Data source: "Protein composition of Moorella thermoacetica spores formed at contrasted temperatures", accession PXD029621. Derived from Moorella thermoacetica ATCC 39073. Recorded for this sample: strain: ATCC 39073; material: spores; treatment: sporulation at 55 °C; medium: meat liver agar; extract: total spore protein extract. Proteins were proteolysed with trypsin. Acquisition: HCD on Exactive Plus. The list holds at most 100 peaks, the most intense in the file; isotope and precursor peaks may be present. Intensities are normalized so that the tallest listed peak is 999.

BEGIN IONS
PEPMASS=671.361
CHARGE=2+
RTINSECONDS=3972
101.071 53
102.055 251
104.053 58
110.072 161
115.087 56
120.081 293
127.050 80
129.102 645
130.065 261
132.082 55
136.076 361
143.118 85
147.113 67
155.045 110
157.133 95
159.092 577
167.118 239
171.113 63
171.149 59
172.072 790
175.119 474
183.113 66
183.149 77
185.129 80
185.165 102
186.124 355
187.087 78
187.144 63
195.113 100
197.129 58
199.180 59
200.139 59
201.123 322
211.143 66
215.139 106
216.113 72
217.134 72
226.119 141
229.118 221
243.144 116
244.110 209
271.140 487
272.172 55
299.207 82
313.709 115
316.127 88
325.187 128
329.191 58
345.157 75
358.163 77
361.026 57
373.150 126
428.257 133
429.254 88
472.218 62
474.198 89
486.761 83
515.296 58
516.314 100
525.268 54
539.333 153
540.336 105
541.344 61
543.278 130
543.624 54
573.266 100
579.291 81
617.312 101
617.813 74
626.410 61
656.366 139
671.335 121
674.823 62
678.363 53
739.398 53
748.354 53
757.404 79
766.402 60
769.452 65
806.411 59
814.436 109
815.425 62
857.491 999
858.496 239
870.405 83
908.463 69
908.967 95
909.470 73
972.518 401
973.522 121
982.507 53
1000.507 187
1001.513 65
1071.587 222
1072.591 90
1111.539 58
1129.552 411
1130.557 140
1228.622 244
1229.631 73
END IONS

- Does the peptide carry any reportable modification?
  No, none to report.

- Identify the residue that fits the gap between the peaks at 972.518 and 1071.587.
  The interval measures 99.069 and matches valine (V), residue mass 99.068.

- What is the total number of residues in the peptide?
  It has 12 residues.

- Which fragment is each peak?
  y1 175.119 | y4 516.314 | y7 857.491 | y7²⁺ 429.254 | y8 972.518 | y8²⁺ 486.761 | y9 1071.587 | b2 172.072 | b3 271.140 | b2-NH3 155.045 | a3 243.144 | imm(M) 104.053 | y7 iso1 858.496 | y8 iso1 973.522 | y9 iso1 1072.591

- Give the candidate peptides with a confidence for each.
  GNVVDPMILIDR, very strong, 99%

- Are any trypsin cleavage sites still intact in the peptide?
  The peptide contains none.

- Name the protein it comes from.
  Methionine--tRNA ligase (metG, Q2RMF2), residues 303 to 314.

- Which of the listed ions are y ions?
  y1, y4, y7, y8 and y9.